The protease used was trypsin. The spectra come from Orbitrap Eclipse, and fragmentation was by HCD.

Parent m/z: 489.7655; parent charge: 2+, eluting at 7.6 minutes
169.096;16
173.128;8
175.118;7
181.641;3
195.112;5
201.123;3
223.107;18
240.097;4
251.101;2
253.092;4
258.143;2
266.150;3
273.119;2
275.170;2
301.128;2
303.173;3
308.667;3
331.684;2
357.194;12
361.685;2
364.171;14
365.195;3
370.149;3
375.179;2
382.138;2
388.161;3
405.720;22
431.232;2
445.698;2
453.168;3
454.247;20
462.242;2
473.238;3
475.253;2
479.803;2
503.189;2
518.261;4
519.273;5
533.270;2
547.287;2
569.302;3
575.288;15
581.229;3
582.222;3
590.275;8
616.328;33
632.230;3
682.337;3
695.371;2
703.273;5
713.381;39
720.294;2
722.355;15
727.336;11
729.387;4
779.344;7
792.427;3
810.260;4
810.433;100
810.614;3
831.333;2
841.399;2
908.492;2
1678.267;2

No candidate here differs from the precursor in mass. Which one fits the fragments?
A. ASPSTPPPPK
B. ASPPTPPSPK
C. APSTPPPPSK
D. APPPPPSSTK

(D)
Matched b and y ion counts: 1 for A, 1 for B, 4 for C and 10 for D.

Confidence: confident, 99%
Peak annotations: 519.273 (y5), 616.328 (y6), 308.667 (y6^2), 713.381 (y7), 357.194 (y7^2), 810.433 (y8), 405.720 (y8^2), 454.247 (y9^2), 169.096 (b2), 266.150 (b3), 695.371 (y7-H2O), 792.427 (y8-H2O), 195.112 (int PP)